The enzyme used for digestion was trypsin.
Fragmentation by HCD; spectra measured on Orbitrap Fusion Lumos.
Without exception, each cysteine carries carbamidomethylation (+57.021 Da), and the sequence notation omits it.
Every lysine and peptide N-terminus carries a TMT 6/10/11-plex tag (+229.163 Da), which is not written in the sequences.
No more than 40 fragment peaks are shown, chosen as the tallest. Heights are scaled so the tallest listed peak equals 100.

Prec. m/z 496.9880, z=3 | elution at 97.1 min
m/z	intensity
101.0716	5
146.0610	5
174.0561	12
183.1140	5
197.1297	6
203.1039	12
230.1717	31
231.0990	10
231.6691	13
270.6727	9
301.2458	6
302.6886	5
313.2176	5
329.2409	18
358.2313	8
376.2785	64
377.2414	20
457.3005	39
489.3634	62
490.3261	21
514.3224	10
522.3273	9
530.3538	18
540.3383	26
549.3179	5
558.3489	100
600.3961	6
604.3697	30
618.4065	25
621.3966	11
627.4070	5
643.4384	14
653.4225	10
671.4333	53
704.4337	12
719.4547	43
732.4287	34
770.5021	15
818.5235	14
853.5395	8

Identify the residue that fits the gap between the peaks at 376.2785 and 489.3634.
The match is leucine or isoleucine (L/I): gap 113.0849, residue mass 113.0841.

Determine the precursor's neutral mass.
Take the m/z, subtract 1.00728, multiply what remains by 3, and you get 1487.942 Da.

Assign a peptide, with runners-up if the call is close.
{"VQTIVTELK": "secure"}

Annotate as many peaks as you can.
{"b3": 558.3489, "y1": 376.2785, "y2": 489.3634, "b4": 671.4333, "y4": 719.4547, "b2": 457.3005, "tag ion": 230.1717, "b3-H2O": 540.3383, "y3": 618.4065, "a3": 530.3538, "b1": 329.2409, "b5": 770.5021, "y5": 818.5235, "a4": 643.4384, "int(TE-CO)": 203.1039, "b4-H2O": 653.4225, "int(TE)": 231.0990, "b6-H2O": 853.5395, "a1": 301.2458, "y3-H2O": 600.3961, "immonium Q": 101.0716}

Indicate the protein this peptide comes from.
Transcription termination/antitermination protein NusA (nusA, B8FR09), residues 258 to 266.

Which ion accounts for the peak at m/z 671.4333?
For m/z 671.4333, the assignment is b4: the first 4 residues (VQTI), charge 1+.

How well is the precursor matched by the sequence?
Since the calculated m/z is 496.9849, the error works out to +6.2 ppm.

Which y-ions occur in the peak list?
y1, y2, y3, y4 and y5.